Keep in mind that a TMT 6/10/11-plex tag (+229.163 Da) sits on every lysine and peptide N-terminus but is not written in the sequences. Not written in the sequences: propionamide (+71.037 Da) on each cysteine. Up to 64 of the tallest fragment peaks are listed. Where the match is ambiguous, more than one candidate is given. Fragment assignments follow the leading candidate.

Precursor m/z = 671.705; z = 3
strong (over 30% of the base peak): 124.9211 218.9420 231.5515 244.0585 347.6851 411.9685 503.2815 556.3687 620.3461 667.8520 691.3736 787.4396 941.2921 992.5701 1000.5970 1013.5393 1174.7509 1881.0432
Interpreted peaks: 620.3461 y6, 691.3736 y7 +A, 1000.5970 y10 +PLV, 556.3687 b4, 787.4396 b6 +CG, 1013.5393 b8 +PE
Peptide call: GGLVCGPEPLVAGSTLSR (confidence 0.90)
Formula: C84[13C]4H150N23[15N]O27S | Matched intensity: 52% | Bond coverage: 5 of 17 | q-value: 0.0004 | Measured neutral mass: 2012.093 Da

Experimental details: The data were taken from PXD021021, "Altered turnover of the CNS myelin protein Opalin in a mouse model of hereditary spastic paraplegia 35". The biological source of the sample is Mus musculus. The digesting enzyme was trypsin. Acquisition instrument: LTQ Orbitrap Velos. Where isotope peaks gave a fragment's charge, it was converted to its singly charged m/z.